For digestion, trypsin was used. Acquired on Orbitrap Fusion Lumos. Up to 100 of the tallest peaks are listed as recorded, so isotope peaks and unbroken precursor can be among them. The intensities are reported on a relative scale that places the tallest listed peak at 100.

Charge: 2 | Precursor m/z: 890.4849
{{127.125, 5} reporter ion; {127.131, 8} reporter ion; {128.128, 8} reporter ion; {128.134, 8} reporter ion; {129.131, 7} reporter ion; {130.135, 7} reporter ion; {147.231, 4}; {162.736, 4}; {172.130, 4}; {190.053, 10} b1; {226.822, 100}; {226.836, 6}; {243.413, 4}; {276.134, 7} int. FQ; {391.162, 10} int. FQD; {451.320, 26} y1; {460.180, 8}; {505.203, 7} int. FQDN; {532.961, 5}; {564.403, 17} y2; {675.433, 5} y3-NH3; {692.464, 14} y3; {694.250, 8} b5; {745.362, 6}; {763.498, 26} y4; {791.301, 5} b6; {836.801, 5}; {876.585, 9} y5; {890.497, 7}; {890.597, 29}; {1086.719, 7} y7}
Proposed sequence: [Acetyl]-M[Oxidation]FQDNPLLAQLK[TMTpro] (secure)
Modified residues: acetylation on the N-terminus, oxidation on M1 and a TMTpro tag on K12; Molecular formula: C74[13C]7H131N17[15N]2O23S; Calculated monoisotopic mass: 1778.9561 Da; Precursor error: -0.5 ppm; Matched intensity: 51%; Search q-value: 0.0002; Order taken from the database: F2-N5